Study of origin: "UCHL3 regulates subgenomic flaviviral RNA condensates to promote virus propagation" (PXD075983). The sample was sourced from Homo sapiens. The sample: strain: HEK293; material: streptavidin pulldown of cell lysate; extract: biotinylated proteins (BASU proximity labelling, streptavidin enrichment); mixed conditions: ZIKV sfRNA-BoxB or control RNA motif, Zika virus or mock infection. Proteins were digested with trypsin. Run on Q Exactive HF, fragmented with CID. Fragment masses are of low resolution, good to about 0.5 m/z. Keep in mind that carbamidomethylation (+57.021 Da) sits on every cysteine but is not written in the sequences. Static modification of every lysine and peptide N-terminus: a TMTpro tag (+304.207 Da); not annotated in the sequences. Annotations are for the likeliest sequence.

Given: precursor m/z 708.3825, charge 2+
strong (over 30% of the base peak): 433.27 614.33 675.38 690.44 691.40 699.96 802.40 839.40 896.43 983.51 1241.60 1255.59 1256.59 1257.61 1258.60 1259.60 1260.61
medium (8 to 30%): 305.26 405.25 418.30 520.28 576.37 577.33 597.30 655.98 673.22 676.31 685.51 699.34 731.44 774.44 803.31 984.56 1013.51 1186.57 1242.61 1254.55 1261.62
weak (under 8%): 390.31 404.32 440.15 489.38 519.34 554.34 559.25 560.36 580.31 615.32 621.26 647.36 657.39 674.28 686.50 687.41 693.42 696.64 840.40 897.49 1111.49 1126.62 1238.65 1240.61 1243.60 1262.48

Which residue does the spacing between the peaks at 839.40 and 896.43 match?
The spacing of 57.03 matches glycine (G), whose residue mass is 57.02.

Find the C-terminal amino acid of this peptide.
R (arginine).

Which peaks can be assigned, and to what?
614.33 [y5], 685.51 [y6 +A], 839.40 [y8 +PG], 896.43 [y9 +G], 983.51 [y10 +S], 433.27 [b1 +Q], 520.28 [b2 +S], 577.33 [b3 +G], 731.44 [b5 +PG], 802.40 [b6 +A], 1013.51 [b8 +PN], 1126.62 [b9 +L], 1241.60 [b10 +D], 597.30 [y5-NH3], 559.25 [b3-H2O], 560.36 [b3-NH3], 657.39 [b4-NH3], 405.25 [a1], 774.44 [a6], 699.34 [parent-H2O++], 615.32 [y5 isotope], 686.50 [y6 isotope], 803.31 [b6 isotope], 840.40 [y8 isotope], 897.49 [y9 isotope], 984.56 [y10 isotope], 1242.61 [b10 isotope]

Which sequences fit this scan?
QSGPGAPNLDR
P(correct): 0.99

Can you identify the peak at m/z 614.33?
At m/z 614.33 the ion is y5, which denotes the last 5 residues (PNLDR), charge 1+.

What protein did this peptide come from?
Protein transport protein Sec16A (SEC16A, O15027), residues 1029 to 1039.

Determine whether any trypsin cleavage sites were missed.
No site was missed.